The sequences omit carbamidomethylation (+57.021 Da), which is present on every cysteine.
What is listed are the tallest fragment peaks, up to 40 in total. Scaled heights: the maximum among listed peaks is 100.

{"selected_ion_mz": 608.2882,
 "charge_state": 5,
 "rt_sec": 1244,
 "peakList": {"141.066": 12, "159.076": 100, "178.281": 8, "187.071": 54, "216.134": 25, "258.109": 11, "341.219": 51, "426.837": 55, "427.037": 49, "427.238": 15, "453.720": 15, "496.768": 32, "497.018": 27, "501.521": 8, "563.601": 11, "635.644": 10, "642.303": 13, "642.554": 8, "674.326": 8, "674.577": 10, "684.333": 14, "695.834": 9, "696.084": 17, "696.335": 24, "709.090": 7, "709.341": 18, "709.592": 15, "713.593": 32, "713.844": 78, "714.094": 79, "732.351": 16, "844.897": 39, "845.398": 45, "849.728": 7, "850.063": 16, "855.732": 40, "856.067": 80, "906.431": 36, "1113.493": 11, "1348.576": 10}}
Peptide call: DAASKPSGEGSFSKPGDGGSPSKPSDHEPPK, 0.90
Modifications: none; Elemental formula: C128H197N37O49; Precursor mass error: -0.5 ppm; Backbone bonds with an ion: 8 of 30; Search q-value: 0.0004; Protein: Insulin receptor substrate 4 (IRS4, O14654); Protein positions: 853-883; Order taken from the database: D1-A2, S4-K5, P6-E9, G10-S11, F12-K14, P15-K23, P24-E28, P29-K31
Peak assignments: 341.219 = y3; 906.431 = y8; 453.720 = y8^2+; 844.897 = y17^2+; 563.601 = y17^3+; 684.333 = y20^3+; 732.351 = y22^3+; 855.732 = y26^3+; 187.071 = b2; 258.109 = b3; 696.335 = b8-H2O; 159.076 = a2; 845.398 = y17^2+ iso1; 856.067 = y26^3+ iso1

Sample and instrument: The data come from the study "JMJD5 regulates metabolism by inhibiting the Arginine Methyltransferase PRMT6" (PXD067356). The study's record names Homo sapiens and Mus musculus. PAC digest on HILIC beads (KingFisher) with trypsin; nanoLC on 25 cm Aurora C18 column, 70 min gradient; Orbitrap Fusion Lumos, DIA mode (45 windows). Sample details: genotype: JMJD5 wild type. Enzyme: trypsin. Spectra were recorded on Orbitrap Fusion Lumos using HCD fragmentation.